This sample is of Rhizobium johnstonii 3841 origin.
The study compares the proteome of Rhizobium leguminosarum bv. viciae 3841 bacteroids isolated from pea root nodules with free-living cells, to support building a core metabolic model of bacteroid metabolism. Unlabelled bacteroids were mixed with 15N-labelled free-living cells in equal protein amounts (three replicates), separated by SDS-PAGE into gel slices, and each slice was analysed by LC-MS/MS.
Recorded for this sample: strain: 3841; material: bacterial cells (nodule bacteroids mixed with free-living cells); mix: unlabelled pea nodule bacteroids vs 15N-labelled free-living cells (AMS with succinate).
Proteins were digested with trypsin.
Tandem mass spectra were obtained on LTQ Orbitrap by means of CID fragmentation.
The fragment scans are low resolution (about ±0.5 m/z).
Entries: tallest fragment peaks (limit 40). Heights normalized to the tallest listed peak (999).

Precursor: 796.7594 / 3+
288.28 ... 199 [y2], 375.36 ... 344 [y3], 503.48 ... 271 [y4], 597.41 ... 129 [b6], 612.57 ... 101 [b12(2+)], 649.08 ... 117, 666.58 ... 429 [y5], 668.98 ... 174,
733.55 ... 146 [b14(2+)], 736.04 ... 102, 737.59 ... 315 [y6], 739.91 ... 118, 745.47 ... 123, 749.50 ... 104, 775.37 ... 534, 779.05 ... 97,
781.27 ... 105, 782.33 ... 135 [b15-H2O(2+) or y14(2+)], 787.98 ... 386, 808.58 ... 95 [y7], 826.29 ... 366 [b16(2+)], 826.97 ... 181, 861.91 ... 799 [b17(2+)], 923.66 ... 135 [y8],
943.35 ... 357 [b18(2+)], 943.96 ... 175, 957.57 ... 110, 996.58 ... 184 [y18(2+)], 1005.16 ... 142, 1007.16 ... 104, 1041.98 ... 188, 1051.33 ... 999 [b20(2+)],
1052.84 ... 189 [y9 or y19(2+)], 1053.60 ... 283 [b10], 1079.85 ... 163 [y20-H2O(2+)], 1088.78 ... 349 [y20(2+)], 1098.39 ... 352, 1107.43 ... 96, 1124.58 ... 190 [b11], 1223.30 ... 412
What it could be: {"VLALAEDLDIAVIEDAAYQSLR": "99%"}
Precursor error: -0.9 ppm; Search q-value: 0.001; Protein match: Aminotransferase (RL3199, Q1MEE0); Protein positions: 193-214; Residues the ladder does not order: V1-L2, A3-L4, A5-E6, D7-I10, I13-E14, L21-R22